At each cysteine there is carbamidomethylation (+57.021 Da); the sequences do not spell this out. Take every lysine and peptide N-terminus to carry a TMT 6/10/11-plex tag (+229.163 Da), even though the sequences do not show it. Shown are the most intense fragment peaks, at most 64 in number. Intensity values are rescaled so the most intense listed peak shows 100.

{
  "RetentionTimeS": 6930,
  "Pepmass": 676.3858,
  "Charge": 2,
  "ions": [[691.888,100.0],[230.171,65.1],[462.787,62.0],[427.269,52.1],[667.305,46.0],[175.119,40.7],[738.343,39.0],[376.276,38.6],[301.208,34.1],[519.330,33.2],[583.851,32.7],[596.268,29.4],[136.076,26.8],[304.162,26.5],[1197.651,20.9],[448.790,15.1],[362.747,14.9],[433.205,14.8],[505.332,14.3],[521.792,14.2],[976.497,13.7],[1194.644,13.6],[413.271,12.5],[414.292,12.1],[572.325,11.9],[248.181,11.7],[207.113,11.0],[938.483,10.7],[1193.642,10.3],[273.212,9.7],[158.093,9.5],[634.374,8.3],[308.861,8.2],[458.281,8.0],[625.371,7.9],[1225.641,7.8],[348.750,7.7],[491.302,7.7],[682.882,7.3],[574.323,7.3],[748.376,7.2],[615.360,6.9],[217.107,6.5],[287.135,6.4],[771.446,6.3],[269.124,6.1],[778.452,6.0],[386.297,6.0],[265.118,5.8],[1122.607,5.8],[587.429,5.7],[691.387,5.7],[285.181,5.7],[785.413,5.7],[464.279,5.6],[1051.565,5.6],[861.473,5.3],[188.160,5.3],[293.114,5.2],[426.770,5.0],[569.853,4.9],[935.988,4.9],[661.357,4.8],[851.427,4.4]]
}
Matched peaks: 376.276 is y1 +K; 491.302 is y2 +D; 778.452 is y5 +SSI; 938.483 is y6 +C; 1051.565 is y7 +I; 301.208 is b1 +A; 414.292 is b2 +I; 574.323 is b3 +C; 661.357 is b4 +S; 861.473 is b6 +SI; 976.497 is b7 +D; 273.212 is a1; 386.297 is a2; 230.171 is whole tag
ID: AICSSIDK (prob. 99%)
Molecular formula: C52[13C]8H104N12[15N]2O18S
Monoisotopic mass: 1350.7583 Da
Precursor error: -0.9 ppm
Explained intensity: 22%
Cleavages seen: 6 of 7

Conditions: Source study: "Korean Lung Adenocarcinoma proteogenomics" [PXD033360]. Sample species: Homo sapiens. Experimental condition: material: lung tissue; clinical group: never-smoker lung adenocarcinoma without EGFR or ALK alteration; extract: tryptic peptides, high-pH reversed-phase fraction, global proteome; fraction: 24. Digest: trypsin. The spectra come from Q Exactive, and fragmentation was by HCD.